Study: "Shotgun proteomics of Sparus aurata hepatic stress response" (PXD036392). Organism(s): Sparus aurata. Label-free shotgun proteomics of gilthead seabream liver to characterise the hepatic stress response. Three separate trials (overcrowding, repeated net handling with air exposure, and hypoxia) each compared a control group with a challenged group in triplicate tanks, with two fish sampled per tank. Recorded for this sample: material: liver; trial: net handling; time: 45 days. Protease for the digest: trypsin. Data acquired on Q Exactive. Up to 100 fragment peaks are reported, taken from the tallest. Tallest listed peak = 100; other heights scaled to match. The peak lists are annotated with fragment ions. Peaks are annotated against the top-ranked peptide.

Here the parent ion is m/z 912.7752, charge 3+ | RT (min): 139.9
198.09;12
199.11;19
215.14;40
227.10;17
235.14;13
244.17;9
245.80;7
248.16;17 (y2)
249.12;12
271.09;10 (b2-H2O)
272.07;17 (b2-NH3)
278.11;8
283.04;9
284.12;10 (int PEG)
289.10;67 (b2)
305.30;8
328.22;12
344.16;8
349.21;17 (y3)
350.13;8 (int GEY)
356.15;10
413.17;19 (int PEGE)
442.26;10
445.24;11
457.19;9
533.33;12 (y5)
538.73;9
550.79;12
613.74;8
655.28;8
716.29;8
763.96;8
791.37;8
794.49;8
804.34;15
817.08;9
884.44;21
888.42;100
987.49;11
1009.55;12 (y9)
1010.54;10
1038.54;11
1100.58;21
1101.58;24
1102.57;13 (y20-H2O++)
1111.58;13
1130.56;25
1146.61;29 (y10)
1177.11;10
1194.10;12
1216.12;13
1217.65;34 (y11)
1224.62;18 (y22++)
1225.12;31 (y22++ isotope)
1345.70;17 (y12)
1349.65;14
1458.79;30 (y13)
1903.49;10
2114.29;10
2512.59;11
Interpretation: C[+57.0215]QPEGEYLDSVIQAHTDFILATTK - 90%
Modified residues: carbamidomethylation on C1
Elemental formula: C120H186N30O41S
Error: -2.7 ppm
Explained intensity: 37%
Bond coverage: 9 of 23
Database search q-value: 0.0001
Source protein: Isoleucine--tRNA ligase, cytoplasmic (IARS1, A0A671U5C9)
Position in protein: 1041-1064
Protein's organism: Sparus aurata
Measured neutral mass: 2735.304 Da